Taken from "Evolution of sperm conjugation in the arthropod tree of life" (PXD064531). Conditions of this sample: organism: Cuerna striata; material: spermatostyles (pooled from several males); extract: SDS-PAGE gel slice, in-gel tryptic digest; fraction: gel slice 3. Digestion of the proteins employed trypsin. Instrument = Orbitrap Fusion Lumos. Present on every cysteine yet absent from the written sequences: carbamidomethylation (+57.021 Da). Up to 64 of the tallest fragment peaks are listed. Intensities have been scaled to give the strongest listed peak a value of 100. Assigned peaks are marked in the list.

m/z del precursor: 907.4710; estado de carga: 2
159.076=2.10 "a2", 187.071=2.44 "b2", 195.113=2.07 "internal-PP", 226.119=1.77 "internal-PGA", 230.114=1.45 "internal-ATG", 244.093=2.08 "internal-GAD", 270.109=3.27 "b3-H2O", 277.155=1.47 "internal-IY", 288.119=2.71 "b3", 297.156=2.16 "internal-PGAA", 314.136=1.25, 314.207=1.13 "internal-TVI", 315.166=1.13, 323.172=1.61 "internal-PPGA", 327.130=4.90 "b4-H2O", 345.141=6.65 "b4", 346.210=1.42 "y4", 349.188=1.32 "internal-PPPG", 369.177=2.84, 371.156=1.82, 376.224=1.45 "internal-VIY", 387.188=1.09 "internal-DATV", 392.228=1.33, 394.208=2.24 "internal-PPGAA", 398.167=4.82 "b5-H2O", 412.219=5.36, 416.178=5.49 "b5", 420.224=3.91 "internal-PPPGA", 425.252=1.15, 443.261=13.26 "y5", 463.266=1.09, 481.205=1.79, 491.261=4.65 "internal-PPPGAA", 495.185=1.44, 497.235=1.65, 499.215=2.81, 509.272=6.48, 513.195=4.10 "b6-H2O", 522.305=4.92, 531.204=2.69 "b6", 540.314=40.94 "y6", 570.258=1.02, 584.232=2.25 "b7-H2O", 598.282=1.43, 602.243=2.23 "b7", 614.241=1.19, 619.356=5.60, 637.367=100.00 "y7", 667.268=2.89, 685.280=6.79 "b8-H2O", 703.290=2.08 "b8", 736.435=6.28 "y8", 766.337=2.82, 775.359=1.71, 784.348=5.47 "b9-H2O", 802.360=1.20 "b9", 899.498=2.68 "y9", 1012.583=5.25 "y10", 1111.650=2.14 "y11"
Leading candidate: DATGADATVIYVPPPGAAK
Reliability: 99%
Competing matches: n/a
PTMs: none; Chemical formula: C81H128N20O27; Monoisotopic mass: 1812.9258 Da; Cleavages seen: 14 of 18; Source protein: CoA-binding domain-containing protein (g.8941, A0A1B6EQS4); Residues: 91-109; Neutral mass: 1812.927 Da; Stretches of unproven order: D1-A2, G16-K19